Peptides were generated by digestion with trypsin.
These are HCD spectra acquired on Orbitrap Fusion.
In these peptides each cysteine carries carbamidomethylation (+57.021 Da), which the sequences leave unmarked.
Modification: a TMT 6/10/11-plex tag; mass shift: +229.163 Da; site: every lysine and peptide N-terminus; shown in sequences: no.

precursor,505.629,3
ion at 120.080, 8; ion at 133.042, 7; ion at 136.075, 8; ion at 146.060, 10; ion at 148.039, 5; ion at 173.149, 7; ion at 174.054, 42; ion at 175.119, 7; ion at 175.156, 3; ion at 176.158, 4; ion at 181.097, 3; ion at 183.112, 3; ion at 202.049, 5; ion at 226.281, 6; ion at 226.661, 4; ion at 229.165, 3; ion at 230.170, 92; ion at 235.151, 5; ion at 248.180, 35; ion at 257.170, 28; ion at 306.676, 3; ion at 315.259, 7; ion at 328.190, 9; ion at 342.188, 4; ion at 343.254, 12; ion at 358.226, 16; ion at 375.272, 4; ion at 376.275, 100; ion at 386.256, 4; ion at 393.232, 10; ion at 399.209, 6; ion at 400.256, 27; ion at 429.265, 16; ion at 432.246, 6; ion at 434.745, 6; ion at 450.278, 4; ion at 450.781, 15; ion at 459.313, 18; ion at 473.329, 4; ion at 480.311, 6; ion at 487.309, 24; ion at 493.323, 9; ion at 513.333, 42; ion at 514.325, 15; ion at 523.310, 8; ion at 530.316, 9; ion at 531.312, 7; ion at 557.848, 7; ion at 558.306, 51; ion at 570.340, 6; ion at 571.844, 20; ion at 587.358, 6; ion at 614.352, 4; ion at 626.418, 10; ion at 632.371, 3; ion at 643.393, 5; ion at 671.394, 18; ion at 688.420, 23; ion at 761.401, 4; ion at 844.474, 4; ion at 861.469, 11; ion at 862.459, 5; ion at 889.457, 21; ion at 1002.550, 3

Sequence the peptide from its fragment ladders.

The neutral mass is 1513.865 Da for the 3+ precursor at m/z 505.629.

y series (read from the C-terminus; start 19.018, water plus a proton):
y1 376.275: +357.257 = K(+229.16)
y2 513.333: +137.058 = H
y3 626.418: +113.085 = L/I
From the final y ion to the whole peptide (MH+): 888.45 = a gap (residues unknown)

b ladder as read from the N-terminus, with a proton (1.007) as the base:
b1 358.226: +357.219 = Q with the terminal +229.16
b2 429.265: +71.039 = A
b3 558.306: +129.041 = E
b4 671.394: +113.088 = L/I
b ion 889.457: +218.063 = possibly A + M(+15.99), or M + S (order not shown)
b ion 1002.550: +113.093 = L/I
MH+ - H2O - last b ion: 494.31 = possibly H + K(+229.16) (order not shown)

Sequence with mass gaps: QAEL[218.063]LHK. Each L may be isoleucine.

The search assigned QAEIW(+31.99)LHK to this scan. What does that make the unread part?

W(+31.99) weighs 218.069, for the gap of 218.063.
Peptide mass: 1513.866 Da (calculated).

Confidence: fairly confident, 90%
Labelled peaks:
230.170  intact tag
257.170  y2 2+
358.226  b1
376.275  y1
429.265  b2
513.333  y2
530.316  a3
558.306  b3
626.418  y3
643.393  a4
671.394  b4
861.469  a5
889.457  b5
1002.550  b6